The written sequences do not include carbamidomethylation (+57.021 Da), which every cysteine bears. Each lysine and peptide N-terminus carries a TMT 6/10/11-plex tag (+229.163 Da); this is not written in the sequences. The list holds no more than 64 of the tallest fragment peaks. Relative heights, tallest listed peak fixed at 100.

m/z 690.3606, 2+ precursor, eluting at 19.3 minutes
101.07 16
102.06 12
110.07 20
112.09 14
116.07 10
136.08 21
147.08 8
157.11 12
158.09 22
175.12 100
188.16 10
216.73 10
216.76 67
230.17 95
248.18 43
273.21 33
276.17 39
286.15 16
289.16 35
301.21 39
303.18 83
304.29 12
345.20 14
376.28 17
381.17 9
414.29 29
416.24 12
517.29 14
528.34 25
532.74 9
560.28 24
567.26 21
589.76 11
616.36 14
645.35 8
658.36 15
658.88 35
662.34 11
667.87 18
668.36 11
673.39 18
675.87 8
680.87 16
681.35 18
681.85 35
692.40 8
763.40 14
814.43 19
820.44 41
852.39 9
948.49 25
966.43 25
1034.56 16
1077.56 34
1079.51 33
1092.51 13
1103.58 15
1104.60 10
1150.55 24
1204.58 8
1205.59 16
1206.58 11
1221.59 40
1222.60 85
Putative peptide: ALNYEQEQR
Certainty: 99%
Mods: only the fixed ones; Theoretical neutral mass: 1378.7044 Da; Error: +1.6 ppm; Cleavages seen: 7 of 8; Protein's organism: Rattus norvegicus
Assigned peaks: imm(Q) at 101.07, imm(E) at 102.06, imm(R-17) at 112.09, imm(Y) at 136.08, y1-18 at 157.11, y1-17 at 158.09, y1 at 175.12, cleaved tag at 230.17, a1 at 273.21, y2-17 at 286.15, b1 at 301.21, y2 at 303.18, b2 at 414.29, b3 at 528.34, y4 at 560.28, b4-18 at 673.39, p-18^2+ at 681.35, p-17^2+ at 681.85, b5 at 820.44, y6 at 852.39, b6 at 948.49, y7 at 966.43, y8 at 1079.51, b8 at 1205.59

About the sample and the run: Species of origin: Rattus norvegicus. Conditions of this sample: material: adenohypophysis; multiplexed conditions: negative control and GnRH (gonadorelin) treated. Cleaved with trypsin. Acquisition: HCD on Q Exactive HF.